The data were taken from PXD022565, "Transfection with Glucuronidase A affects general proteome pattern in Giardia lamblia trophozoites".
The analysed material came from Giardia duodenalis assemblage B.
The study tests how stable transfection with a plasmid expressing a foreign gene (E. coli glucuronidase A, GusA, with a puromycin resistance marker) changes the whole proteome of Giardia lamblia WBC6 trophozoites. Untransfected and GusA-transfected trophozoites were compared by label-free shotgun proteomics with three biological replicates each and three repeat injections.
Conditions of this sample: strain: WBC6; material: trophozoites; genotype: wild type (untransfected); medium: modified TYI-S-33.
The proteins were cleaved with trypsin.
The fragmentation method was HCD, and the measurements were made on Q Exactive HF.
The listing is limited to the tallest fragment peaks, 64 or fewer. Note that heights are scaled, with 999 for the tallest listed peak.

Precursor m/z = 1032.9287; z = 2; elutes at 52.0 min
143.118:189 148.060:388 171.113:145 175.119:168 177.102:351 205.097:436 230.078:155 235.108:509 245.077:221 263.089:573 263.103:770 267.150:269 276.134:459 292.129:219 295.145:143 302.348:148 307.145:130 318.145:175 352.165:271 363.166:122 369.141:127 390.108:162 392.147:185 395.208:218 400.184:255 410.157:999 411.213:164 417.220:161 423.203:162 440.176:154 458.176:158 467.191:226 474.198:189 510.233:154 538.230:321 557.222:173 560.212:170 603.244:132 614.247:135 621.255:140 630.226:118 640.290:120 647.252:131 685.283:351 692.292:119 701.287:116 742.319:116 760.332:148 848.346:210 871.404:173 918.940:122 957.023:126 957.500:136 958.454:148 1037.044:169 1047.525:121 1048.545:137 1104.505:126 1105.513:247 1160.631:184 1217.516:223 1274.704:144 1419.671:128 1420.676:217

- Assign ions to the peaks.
  148.060 → y1 +E
263.089 → y2 +D
410.157 → y3 +F
557.222 → y4 +F
614.247 → y5 +G
685.283 → y6 +A
848.346 → y7 +Y
171.113 → b2 +GI
400.184 → b4 +ND
560.212 → b5 +C[Carbamidomethyl]
647.252 → b6 +S
760.332 → b7 +I
1217.516 → b11
245.077 → y2-18
392.147 → y3-18
267.150 → b3-18
630.226 → b6-17
742.319 → b7-18
143.118 → a2
276.134 → internal AGF
292.129 → internal YAG
352.165 → internal GFF
363.166 → internal QAY
390.108 → internal NDC[Carbamidomethyl]
423.203 → internal AGFF
467.191 → internal GFFD

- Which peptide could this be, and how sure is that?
  GINDC[Carbamidomethyl]SIEEQAYAGFFDE
Probability correct: 0.99

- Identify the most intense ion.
  m/z: 410.157 | Ion: y3 | Description: the last 3 residues (FDE), charge 1+

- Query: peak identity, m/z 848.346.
  m/z 848.346 represents y7, namely the last 7 residues (YAGFFDE), charge 1+.